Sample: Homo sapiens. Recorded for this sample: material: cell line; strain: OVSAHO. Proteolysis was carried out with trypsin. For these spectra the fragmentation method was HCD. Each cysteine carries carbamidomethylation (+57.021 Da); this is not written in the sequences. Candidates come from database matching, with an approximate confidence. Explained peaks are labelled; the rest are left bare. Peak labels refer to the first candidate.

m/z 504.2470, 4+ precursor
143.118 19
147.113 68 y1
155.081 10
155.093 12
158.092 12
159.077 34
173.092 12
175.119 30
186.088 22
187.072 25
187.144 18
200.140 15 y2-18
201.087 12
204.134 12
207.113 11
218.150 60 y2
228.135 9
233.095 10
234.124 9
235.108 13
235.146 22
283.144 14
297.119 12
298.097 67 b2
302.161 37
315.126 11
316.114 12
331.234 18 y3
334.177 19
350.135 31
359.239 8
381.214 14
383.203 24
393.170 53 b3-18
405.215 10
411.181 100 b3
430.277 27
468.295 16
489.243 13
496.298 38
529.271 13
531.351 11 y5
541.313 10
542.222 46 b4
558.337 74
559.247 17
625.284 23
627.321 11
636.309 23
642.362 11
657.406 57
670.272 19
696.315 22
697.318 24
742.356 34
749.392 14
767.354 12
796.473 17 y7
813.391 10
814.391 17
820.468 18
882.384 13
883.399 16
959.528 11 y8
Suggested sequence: HCIMQANAEYHQSILAK (99%)
PTMs: only the fixed ones
Calculated monoisotopic mass: 2012.9561 Da
Intensity explained: 31%
Source protein: Programmed cell death 6-interacting protein (PDCD6IP, Q8WUM4)
Position in protein: 249-265
Taxon: Homo sapiens
Observed mass: 2012.959 Da